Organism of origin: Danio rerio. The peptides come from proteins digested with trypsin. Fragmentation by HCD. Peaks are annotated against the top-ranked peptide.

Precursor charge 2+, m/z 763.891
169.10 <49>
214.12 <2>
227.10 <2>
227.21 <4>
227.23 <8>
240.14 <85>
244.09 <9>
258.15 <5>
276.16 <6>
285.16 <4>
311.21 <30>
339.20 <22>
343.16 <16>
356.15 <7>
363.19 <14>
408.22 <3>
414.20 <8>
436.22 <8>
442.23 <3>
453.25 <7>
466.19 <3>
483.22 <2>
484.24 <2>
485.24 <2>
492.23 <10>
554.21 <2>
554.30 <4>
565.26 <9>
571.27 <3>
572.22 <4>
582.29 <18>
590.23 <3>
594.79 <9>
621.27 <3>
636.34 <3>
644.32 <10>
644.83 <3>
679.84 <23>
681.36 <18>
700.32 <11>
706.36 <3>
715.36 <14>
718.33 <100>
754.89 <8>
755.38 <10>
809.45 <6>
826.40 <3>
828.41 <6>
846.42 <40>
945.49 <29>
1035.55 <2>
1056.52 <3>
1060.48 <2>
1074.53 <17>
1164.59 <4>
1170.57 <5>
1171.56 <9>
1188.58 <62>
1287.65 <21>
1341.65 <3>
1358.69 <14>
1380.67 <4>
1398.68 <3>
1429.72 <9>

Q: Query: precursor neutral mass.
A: The expression (m/z − 1.00728) × 2 evaluates to 1525.767 Da.

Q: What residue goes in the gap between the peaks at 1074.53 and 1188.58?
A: The spacing comes out at 114.05. That corresponds to asparagine (N), residue mass 114.04.

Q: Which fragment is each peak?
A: [(276.16, "y2+ +EK"), (363.19, "y3+ +S"), (492.23, "y4+ +E"), (621.27, "y5+ +E"), (718.33, "y6+ +P"), (846.42, "y7+ +K"), (945.49, "y8+ +V"), (1074.53, "y9+ +E"), (1188.58, "y10+ +N"), (594.79, "y10++"), (1287.65, "y11+ +V"), (644.32, "y11++"), (1358.69, "y12+ +A"), (679.84, "y12++"), (1429.72, "y13+ +A"), (715.36, "y13++"), (169.10, "b2+ +PA"), (240.14, "b3+ +A"), (339.20, "b4+ +V"), (453.25, "b5+ +N"), (582.29, "b6+ +E"), (681.36, "b7+ +V"), (809.45, "b8+ +K"), (1035.55, "b10+ +PE"), (1164.59, "b11+ +E"), (1380.67, "b13+ +SE"), (258.15, "y2-H2O+"), (700.32, "y6-H2O+"), (828.41, "y7-H2O+"), (1056.52, "y9-H2O+"), (1170.57, "y10-H2O+"), (1171.56, "y10-NH3+"), (1341.65, "y12-NH3+"), (706.36, "y13-H2O++"), (436.22, "b5-NH3+"), (565.26, "b6-NH3+"), (311.21, "a4+"), (554.30, "a6+"), (754.89, "precursor-H2O++"), (755.38, "precursor-NH3++"), (214.12, "internal VN"), (227.10, "internal PE"), (244.09, "internal NE"), (285.16, "internal AVN"), (343.16, "internal VNE"), (356.15, "internal PEE"), (414.20, "internal AVNE"), (442.23, "internal VNEV"), (484.24, "internal KPEE"), (572.22, "internal PEESE")]

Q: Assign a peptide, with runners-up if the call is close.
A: PAAVNEVKPEESEK, 99%

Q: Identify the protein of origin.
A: 2',3'-cyclic-nucleotide 3'-phosphodiesterase (cnp, A0AC58J1L0), residues 138 to 151.

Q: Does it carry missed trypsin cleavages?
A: There are none.

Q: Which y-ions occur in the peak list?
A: y2, y3, y4, y5, y6, y7, y8, y9, y10, y11, y12 and y13.

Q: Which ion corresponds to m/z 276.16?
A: m/z 276.16, ion y2+, the last 2 residues (EK), charge 1+.